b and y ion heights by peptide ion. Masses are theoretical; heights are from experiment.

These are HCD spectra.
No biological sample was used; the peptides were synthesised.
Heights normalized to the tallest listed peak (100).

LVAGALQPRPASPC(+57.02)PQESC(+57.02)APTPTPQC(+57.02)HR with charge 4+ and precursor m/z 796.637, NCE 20
1) 1164.56 2 = y10
2) 1094.54 13 = b21^2
3) 1093.52 14 = y9
4) 1010.49 3 = b19^2
5) 996.47 2 = y8
6) 991.13 59 = y27^3
7) 967.45 11 = y26^3
8) 924.76 5 = y24^3
9) 895.42 9 = y7
10) 887.07 5 = y23^3
11) 883.39 11 = y15^2
12) 844.38 15 = y22^3
13) 798.37 8 = y6
14) 709.88 2 = b14^2
15) 697.32 6 = y5
16) 653.40 9 = b7
17) 589.26 4 = y15^3
18) 581.34 2 = b12^2
19) 547.26 10 = y9^2
20) 525.34 6 = b6
21) 448.21 6 = y7^2
22) 412.26 8 = b5
23) 341.22 2 = b4
24) 284.20 15 = b3
25) 213.16 100 = b2
26) 175.12 4 = y1

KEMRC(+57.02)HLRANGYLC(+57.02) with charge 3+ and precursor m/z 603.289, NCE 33
1) 840.38 3 = y13^2
2) 815.41 17 = b13^2
3) 775.86 2 = y12^2
4) 758.87 44 = b12^2
5) 705.32 2 = b5
6) 677.33 20 = b11^2
7) 648.82 2 = b10^2
8) 591.80 1 = b9^2
9) 556.28 2 = b8^2
10) 545.29 1 = b4
11) 478.23 1 = b7^2
12) 292.13 11 = y2
13) 258.14 1 = b2
14) 179.05 100 = y1

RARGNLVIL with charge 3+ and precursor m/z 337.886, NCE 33
1) 767.46 14 = b7
2) 668.40 26 = b6
3) 555.31 9 = b5
4) 441.27 7 = b4
5) 440.78 5 = b8^2
6) 384.24 79 = b7^2
7) 334.70 100 = b6^2
8) 278.16 88 = b5^2
9) 245.19 5 = y2
10) 221.14 4 = b4^2
11) 132.10 57 = y1

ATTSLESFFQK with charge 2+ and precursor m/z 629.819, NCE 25
1) 1112.53 2 = b10
2) 1086.55 62 = y9
3) 985.50 67 = y8
4) 984.47 1 = b9
5) 898.47 55 = y7
6) 837.40 1 = b8
7) 785.38 100 = y6
8) 690.33 1 = b7
9) 656.34 45 = y5
10) 603.30 15 = b6
11) 594.30 6 = y10^2
12) 569.31 16 = y4
13) 543.78 30 = y9^2
14) 493.25 2 = y8^2
15) 474.26 7 = b5
16) 449.74 7 = y7^2
17) 422.24 17 = y3
18) 361.17 6 = b4
19) 275.17 11 = y2
20) 274.14 1 = b3
21) 173.09 29 = b2
22) 147.11 13 = y1

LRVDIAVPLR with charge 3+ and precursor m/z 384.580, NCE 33
1) 767.48 1 = b7
2) 668.41 35 = b6
3) 597.37 25 = b5
4) 555.36 4 = y5
5) 484.29 34 = b4
6) 385.26 100 = y3
7) 369.26 1 = b3
8) 288.20 8 = y2
9) 270.19 2 = b2
10) 242.65 2 = b4^2
11) 193.13 10 = y3^2
12) 175.12 29 = y1

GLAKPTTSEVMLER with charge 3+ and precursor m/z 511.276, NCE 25
1) 1162.58 3 = y10
2) 984.54 12 = b10
3) 885.47 46 = b9
4) 863.43 12 = y7
5) 776.40 15 = y6
6) 756.43 11 = b8
7) 681.36 17 = y12^2
8) 669.39 13 = b7
9) 647.35 46 = y5
10) 645.84 5 = y11^2
11) 581.79 11 = y10^2
12) 568.35 4 = b6
13) 548.29 100 = y4
14) 492.77 3 = b10^2
15) 443.24 8 = b9^2
16) 417.25 47 = y3
17) 324.18 9 = y5^2
18) 304.16 14 = y2
19) 274.65 9 = y4^2
20) 242.15 2 = b3
21) 175.12 7 = y1
22) 171.11 12 = b2

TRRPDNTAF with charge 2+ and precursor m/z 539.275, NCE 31
1) 820.39 4 = y7
2) 664.29 4 = y6
3) 626.34 8 = b5
4) 488.75 3 = y8^2
5) 456.74 19 = b8^2
6) 421.22 16 = b7^2
7) 414.26 6 = b3
8) 370.69 7 = b6^2
9) 313.67 100 = b5^2
10) 237.12 7 = y2
11) 166.09 16 = y1

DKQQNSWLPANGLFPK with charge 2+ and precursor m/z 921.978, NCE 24
1) 1599.83 20 = y14
2) 1599.79 20 = b14
3) 1471.77 9 = y13
4) 1452.72 6 = b13
5) 1343.71 11 = y12
6) 1229.67 13 = y11
7) 1168.57 4 = b10
8) 1142.64 11 = y10
9) 1000.48 47 = b8
10) 956.56 25 = y9
11) 887.40 15 = b7
12) 864.47 11 = y15^2
13) 843.47 100 = y8
14) 800.42 9 = y14^2
15) 800.40 9 = b14^2
16) 746.42 3 = y7
17) 701.32 7 = b6
18) 675.38 5 = y6
19) 614.29 9 = b5
20) 561.34 16 = y5
21) 500.25 8 = b4
22) 391.23 23 = y3
23) 372.19 11 = b3
24) 244.17 65 = y2
25) 244.13 8 = b2
26) 147.11 7 = y1

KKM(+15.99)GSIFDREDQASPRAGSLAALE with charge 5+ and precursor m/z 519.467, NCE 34
1) 1131.57 3 = b21^2
2) 1096.05 2 = b20^2
3) 1039.51 3 = b19^2
4) 923.47 1 = b8
5) 893.44 1 = y17^2
6) 778.39 24 = b22^3
7) 761.87 1 = b13^2
8) 754.71 63 = b21^3
9) 731.04 48 = b20^3
10) 726.35 5 = b12^2
11) 693.35 29 = y14^2
12) 693.34 29 = b19^3
13) 664.33 2 = b18^3
14) 662.32 8 = b11^2
15) 661.37 1 = b6
16) 548.29 1 = b5
17) 540.29 1 = b9^2
18) 484.57 1 = b12^3
19) 462.24 1 = b8^2
20) 461.25 1 = b4
21) 441.88 1 = b11^3
22) 404.23 1 = b3
23) 332.18 1 = y3
24) 261.14 17 = y2
25) 257.20 7 = b2
26) 148.06 100 = y1
27) 129.10 26 = b2^2